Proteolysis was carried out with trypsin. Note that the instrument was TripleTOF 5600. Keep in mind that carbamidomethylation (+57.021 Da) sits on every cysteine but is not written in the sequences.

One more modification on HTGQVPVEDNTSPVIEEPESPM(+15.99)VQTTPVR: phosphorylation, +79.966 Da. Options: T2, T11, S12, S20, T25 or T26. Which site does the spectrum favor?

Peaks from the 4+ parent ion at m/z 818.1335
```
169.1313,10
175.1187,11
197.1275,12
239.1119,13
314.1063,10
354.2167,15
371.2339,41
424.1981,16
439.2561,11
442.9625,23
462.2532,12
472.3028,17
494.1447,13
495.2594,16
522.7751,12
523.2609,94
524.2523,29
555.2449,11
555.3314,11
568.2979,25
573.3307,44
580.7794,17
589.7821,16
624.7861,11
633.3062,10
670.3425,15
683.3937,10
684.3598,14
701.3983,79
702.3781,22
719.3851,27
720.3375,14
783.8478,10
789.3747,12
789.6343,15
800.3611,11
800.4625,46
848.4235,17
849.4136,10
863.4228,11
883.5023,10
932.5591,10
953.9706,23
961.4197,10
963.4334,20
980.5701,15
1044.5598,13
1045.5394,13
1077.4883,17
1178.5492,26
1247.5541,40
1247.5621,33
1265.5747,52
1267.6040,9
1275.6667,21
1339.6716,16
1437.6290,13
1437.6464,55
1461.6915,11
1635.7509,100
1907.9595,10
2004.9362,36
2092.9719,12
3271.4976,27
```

The site is S20, and the peptide is written HTGQVPVEDNTSPVIEEPES(+79.97)PM(+15.99)VQTTPVR. The observation of y_5 at 573.3307, y_6 at 701.3983 and y_7 at 800.4625 is consistent with S20 and inconsistent with T25. S20 accounts for y_5 at 573.3307, y_6 at 701.3983 and y_7 at 800.4625, which T26 cannot do. Agreement with b_12 at 1265.5747, y_12 at 1437.6464 and y_17 at 2004.9362 is found for S20 but not for S12.

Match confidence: very high
Fragment ions:
| m/z | ion |
|---|---|
| 523.2609 | b_5 |
| 701.3983 | y_6 |
| 1437.6464 | y_12 |
| 1265.5747 | b_12 |
| 800.4625 | y_7 |
| 573.3307 | y_5 |
| 371.2339 | y_3 |
| 2004.9362 | y_17 |
| 1247.5621 | b_12-H2O |
| 719.3851 | b_7 |
| 1178.5492 | b_11 |
| 568.2979 | internal-PVIEE |
| 953.9706 | y_17-H3PO4 2+ |
| 848.4235 | b_8 |
| 1077.4883 | b_10 |
| 580.7794 | b_11-H2O 2+ |
| 424.1981 | b_4 |
| 589.7821 | b_11 2+ |
| 1339.6716 | y_12-H3PO4 |
| 354.2167 | y_3-NH3 |
| 670.3425 | y_12-H3PO4 2+ |
| 684.3598 | y_6-NH3 |
| 1044.5598 | y_9 |
| 239.1119 | b_2 |
| 522.7751 | y_9 2+ |
| 197.1275 | internal-VP |
| 1461.6915 | b_14 |
| 555.2449 | internal-PVEDN |
| 175.1187 | y_1 |
| 555.3314 | y_5-H2O |
| 439.2561 | internal-PVIE |
| 624.7861 | b_12-NH3 2+ |
| 783.8478 | y_13 2+ |
| 683.3937 | y_6-H2O |
| 883.5023 | y_8-CH4SO |